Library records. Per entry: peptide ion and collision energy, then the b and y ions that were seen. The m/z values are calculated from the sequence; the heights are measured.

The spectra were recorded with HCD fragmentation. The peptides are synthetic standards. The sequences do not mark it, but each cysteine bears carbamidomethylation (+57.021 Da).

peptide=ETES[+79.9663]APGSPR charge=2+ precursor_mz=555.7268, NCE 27
```text
175.119/1 (y1)
231.098/4 (b2)
257.143/5 (y5(2+))
272.172/14 (y2)
359.204/6 (y3)
360.140/2 (b3)
416.225/6 (y4)
440.682/3 (y8(2+))
491.206/3 (y9(2+))
513.278/100 (y5)
584.315/7 (y6)
598.176/1 (b5)
751.313/6 (y7)
752.250/2 (b7)
880.356/3 (y8)
```

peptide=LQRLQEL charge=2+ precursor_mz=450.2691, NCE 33
```text
132.102/51 (y1)
242.150/20 (b2)
256.171/3 (b4(2+))
261.145/4 (y2)
320.200/12 (b5(2+))
384.722/11 (b6(2+))
398.251/57 (b3)
511.335/33 (b4)
639.394/100 (b5)
658.388/78 (y5)
768.436/85 (b6)
786.447/94 (y6)
```

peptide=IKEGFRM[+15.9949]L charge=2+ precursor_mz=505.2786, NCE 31
```text
242.186/21 (b2)
371.229/11 (b3)
435.238/2 (y3)
439.731/3 (b7(2+))
448.737/82 (y7(2+))
575.319/10 (b5)
582.307/3 (y4)
639.328/30 (y5)
768.371/100 (y6)
896.466/10 (y7)
```

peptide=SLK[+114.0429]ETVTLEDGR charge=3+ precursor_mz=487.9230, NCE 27
```text
175.119/7 (y1)
201.123/19 (b2)
232.140/33 (y2)
295.151/10 (y5(2+))
337.179/3 (b5(2+))
345.674/13 (y6(2+))
347.167/28 (y3)
437.237/5 (b7(2+))
443.261/9 (b3)
476.210/95 (y4)
572.304/17 (b4)
589.294/71 (y5)
631.323/19 (y10(2+))
673.352/29 (b5)
690.342/100 (y6)
772.420/18 (b6)
789.410/6 (y7)
873.468/11 (b7)
890.458/6 (y8)
```

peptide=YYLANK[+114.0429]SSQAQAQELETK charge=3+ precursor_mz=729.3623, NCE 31
```text
147.113/8 (y1)
248.160/31 (y2)
327.134/100 (b2)
377.203/18 (y3)
440.218/23 (b3)
490.287/24 (y4)
509.264/1 (y9(2+))
511.255/6 (b4)
619.330/27 (y5)
625.298/4 (b5)
720.349/2 (b12(2+))
747.388/31 (y6)
781.394/17 (y13(2+))
818.425/64 (y7)
838.416/18 (y14(2+))
867.436/4 (b6)
873.934/25 (y15(2+))
905.442/2 (b15(2+))
930.477/35 (y16(2+))
946.484/33 (y8)
954.468/2 (b7)
1012.008/4 (y17(2+))
1017.521/41 (y9)
1145.580/8 (y10)
1169.559/2 (b9)
1232.612/18 (y11)
1319.644/26 (y12)
1561.782/2 (y13)
```

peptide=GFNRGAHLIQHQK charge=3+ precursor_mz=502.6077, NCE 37
```text
147.113/13 (y1)
205.097/3 (b2)
275.171/11 (y2)
370.683/100 (b7(2+))
383.732/2 (y6(2+))
412.230/29 (y3)
427.225/62 (b8(2+))
452.262/2 (y7(2+))
475.241/7 (b4)
483.767/21 (b9(2+))
532.263/7 (b5)
540.289/11 (y4)
547.796/28 (b10(2+))
603.300/51 (b6)
616.326/7 (b11(2+))
651.363/3 (y11(2+))
653.373/27 (y5)
680.355/2 (b12(2+))
740.359/64 (b7)
766.457/16 (y6)
853.443/16 (b8)
966.527/17 (b9)
1094.585/26 (b10)
```